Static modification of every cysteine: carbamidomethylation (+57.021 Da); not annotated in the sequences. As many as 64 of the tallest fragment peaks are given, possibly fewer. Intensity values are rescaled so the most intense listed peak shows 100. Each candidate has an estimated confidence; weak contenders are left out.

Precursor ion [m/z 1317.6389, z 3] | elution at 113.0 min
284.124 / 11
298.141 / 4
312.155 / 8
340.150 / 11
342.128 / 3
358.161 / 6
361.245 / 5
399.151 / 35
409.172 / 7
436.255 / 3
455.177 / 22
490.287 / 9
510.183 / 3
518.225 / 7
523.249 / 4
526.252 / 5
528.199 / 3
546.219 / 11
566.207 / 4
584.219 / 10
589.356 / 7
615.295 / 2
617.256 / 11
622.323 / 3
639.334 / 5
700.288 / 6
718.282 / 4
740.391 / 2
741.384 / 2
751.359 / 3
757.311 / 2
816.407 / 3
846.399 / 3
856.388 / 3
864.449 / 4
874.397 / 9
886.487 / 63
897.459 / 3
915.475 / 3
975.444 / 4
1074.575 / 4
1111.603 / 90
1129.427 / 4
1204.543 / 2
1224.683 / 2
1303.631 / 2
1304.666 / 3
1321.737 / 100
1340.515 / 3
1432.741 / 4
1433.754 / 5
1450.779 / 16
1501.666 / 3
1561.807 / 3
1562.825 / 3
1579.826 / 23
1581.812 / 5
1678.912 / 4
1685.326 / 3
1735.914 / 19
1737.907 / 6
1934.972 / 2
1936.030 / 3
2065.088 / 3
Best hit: (pyro)-QDIDEPADDFATGVTTQVESLGVEEPLPQPAEVEITK (prob. 90%)
Mods: cyclisation to pyroglutamate on the N-terminus; Calculated monoisotopic mass: 3949.8844 Da; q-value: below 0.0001; Stretches of unproven order: Q1-I3, P6-F10, A11-V18, S20-L21, G22-V23, P28-Q29, P30-E32, I35-K37
Matched peaks: 361.245: y3; 490.287: y4; 589.356: y5; 886.487: y8; 1111.603: y10; 1224.683: y11; 1321.737: y12; 1450.779: y13; 1579.826: y14; 1735.914: y16; 1936.030: y18; 2065.088: y19; 340.150: b3; 455.177: b4; 584.219: b5; 1129.427: b10; 1433.754: y13-NH3; 1561.807: y14-H2O; 566.207: b5-H2O; 312.155: a3; 284.124: int. PAD; 298.141: int. EPA; 342.128: int. DEP; 358.161: int. IDE; 399.151: int. PADD; 436.255: int. PLPQ; 523.249: int. PQPAE; 526.252: int. PAEVE; 546.219: int. PADDF; 617.256: int. PADDFA; 622.323: int. PQPAEV; 639.334: int. PAEVEI

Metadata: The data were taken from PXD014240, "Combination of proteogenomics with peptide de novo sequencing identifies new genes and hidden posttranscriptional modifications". In terms of species, the sample is from Sordaria macrospora. Recorded for this sample: strain: R19027 (wild type); genotype: wild type; genome: PRJNA391581; material: mycelium; time: 7 days; medium: BMM liquid medium; method: trypsin digestion, pH 8. Proteins were subjected to digestion with trypsin.